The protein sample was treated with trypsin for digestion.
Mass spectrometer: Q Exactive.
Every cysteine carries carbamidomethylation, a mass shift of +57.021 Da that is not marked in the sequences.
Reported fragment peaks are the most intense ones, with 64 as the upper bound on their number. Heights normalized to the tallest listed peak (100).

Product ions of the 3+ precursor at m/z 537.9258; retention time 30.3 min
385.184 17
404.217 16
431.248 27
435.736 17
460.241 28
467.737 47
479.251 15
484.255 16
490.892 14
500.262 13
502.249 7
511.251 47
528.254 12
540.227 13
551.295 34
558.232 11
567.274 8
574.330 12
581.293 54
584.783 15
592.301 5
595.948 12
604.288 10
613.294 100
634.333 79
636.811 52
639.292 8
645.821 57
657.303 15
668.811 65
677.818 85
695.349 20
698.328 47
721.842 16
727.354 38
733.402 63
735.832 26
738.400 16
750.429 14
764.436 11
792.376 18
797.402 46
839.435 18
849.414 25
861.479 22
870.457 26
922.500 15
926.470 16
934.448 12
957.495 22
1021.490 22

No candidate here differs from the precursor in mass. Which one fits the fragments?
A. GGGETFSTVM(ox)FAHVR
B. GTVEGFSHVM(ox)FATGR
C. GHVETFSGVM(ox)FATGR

Answer B: GTVEGFSHVM(ox)FATGR. b and y ions that find a matching peak: 0 for A, 12 for B and 4 for C.

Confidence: very high
Ion assignments:
- 613.294: y_11^2
- 677.818: y_12^2
- 634.333: y_6-CH4SO
- 668.811: y_12-H2O^2
- 733.402: y_7-CH4SO
- 581.293: y_11-CH4SO^2
- 698.328: y_6
- 467.737: y_8^2
- 511.251: y_9^2
- 797.402: y_7
- 727.354: y_13^2
- 551.295: y_5
- 870.457: y_8-CH4SO
- 1021.490: y_9
- 957.495: y_9-CH4SO
- 695.349: y_13-CH4SO^2
- 435.736: y_8-CH4SO^2
- 404.217: y_4
- 584.783: y_10^2
- 479.251: y_9-CH4SO^2
- 934.448: y_8
- 604.288: y_11-H2O^2
- 502.249: y_9-H2O^2